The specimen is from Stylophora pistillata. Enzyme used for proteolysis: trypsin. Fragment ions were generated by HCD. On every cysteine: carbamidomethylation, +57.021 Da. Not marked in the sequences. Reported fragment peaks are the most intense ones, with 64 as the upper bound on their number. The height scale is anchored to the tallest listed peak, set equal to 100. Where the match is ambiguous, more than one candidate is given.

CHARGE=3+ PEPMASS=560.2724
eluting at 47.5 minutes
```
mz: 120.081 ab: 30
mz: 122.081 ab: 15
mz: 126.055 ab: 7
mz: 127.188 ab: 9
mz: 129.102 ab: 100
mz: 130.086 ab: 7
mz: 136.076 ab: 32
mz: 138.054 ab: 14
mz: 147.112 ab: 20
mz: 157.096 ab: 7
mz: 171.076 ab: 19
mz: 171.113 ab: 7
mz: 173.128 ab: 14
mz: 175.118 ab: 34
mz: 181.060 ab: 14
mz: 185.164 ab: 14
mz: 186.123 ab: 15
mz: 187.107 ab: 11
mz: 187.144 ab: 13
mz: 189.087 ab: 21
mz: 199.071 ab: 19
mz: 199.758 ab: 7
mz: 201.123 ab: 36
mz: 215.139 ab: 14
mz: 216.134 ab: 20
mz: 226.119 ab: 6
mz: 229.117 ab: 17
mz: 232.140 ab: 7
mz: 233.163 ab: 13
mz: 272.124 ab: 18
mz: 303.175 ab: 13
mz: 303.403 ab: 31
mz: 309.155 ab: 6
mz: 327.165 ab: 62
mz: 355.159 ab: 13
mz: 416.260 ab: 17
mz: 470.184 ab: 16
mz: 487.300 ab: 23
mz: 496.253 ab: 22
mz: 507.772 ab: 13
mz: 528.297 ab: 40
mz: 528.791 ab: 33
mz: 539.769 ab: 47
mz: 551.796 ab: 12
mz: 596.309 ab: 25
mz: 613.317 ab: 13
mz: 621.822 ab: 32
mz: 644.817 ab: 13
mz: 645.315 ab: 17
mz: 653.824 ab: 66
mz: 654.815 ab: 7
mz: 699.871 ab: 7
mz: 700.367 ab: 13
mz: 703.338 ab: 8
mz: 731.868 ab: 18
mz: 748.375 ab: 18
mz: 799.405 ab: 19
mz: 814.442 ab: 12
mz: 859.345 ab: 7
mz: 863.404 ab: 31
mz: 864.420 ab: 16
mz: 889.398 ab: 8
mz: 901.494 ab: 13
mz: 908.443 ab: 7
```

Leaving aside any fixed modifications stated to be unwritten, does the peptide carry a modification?
The answer is yes: oxidation on M11.

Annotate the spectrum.
y(1) 175.118, y(2) 303.175, y(3) 416.260, y(4) 487.300, y(6) 748.375, y(7) 863.404, y(8) 2+ 496.253, y(9) 2+ 539.769, y(10) 2+ 596.309, y(11) 2+ 653.824, y(13) 2+ 731.868, y(5)-NH3 2+ 309.155, y(7)-CH4SO 799.405, y(9)-CH4SO 2+ 507.772, y(11)-CH4SO 2+ 621.822, y(11)-H2O 2+ 644.817, y(11)-NH3 2+ 645.315, y(13)-CH4SO 2+ 699.871, b(2)-H2O 199.071, b(4)-H2O 355.159, b(5)-H2O 470.184, a(2) 189.087, internal-GVD 272.124

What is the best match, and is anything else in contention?
ESGVDLSKDNM[+15.9949]ALQR (confidence 0.99)

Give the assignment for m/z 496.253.
The peak at m/z 496.253 is y(8) 2+: the last 8 residues (KDNMALQR), charge 2+.

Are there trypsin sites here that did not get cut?
n = 1; after K8.